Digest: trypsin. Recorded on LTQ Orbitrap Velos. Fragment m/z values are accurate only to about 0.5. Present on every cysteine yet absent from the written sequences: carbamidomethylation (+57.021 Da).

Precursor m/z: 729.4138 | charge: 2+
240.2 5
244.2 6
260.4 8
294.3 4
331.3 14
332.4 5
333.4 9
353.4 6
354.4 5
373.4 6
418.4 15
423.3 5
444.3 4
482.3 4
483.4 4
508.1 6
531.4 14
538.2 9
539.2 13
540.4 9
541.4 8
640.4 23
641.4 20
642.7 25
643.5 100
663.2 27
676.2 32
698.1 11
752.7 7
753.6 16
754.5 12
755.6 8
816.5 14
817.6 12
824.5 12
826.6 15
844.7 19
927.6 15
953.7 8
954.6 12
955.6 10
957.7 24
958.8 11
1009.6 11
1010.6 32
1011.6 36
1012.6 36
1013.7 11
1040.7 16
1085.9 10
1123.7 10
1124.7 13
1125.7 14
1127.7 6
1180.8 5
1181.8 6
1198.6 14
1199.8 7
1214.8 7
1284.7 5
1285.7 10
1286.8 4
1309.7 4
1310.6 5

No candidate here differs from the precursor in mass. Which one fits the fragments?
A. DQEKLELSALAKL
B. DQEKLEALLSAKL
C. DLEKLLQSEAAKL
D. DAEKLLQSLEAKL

B
Matching b and y ions: 12 for A, 14 for B, 7 for C and 6 for D.

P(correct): 0.99
Fragment annotation:
260.4 → y(2)
331.3 → y(3)
418.4 → y(4)
531.4 → y(5)
844.7 → y(8)
957.7 → y(9)
1085.9 → y(10)
1214.8 → y(11)
244.2 → b(2)
373.4 → b(3)
927.6 → b(8)
1040.7 → b(9)
1127.7 → b(10)
1198.6 → b(11)
826.6 → y(8)-18
483.4 → b(4)-18
1180.8 → b(11)-18
1181.8 → b(11)-17
1309.7 → b(12)-17
958.8 → y(9) isotope
1199.8 → b(11) isotope